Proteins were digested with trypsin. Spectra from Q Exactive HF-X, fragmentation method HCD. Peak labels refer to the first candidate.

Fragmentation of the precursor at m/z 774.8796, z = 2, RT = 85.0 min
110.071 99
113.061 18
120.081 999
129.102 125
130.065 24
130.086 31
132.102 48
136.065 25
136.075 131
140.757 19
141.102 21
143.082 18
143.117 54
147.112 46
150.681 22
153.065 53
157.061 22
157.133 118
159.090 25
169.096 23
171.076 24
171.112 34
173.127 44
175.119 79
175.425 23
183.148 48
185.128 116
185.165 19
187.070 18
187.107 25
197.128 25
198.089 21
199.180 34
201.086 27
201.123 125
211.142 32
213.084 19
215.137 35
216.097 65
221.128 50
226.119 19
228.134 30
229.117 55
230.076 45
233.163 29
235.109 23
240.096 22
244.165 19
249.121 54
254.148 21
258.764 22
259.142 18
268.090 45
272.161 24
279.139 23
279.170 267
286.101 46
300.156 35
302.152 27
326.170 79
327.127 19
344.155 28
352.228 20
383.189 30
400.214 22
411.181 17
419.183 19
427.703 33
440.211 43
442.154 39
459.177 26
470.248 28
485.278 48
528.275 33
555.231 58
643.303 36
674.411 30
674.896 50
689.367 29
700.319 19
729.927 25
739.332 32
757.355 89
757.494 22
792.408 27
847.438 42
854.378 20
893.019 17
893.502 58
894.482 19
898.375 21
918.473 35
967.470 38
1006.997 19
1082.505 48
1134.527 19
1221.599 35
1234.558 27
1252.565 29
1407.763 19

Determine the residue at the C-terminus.
Leucine or isoleucine, L/I.

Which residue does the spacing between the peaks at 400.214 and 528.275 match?
The observed gap, 128.061, agrees with the residue mass of glutamine (Q), 128.059.

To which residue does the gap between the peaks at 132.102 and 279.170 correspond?
It works out to 147.068, which fits phenylalanine (F) (residue mass 147.068).

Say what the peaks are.
132.102: y1 +I
279.170: y2 +F
792.408: y7
185.128: b2 +AL
272.161: b3 +S
400.214: b4 +Q
528.275: b5 +Q
643.303: b6 +D
700.319: b7 +G
757.355: b8 +G
967.470: b10 +PL
1082.505: b11 +D
254.148: b3-H2O
383.189: b4-NH3
739.332: b8-H2O
1252.565: b13-H2O
157.133: a2
244.165: a3
173.127: LS-CO internal
183.148: PL-CO internal
201.123: LS internal
211.142: PL internal
216.097: SQ internal
221.128: TF-CO internal
229.117: LD internal
230.076: DGG internal
249.121: TF internal
326.170: PLD internal
327.127: DGGP internal
344.155: SQQ internal
120.081: imm F

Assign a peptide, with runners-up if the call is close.
ALSQQDGGPLDSTFI, very strong, 99%

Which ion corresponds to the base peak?
m/z 120.081, ion imm F, the immonium ion of phenylalanine.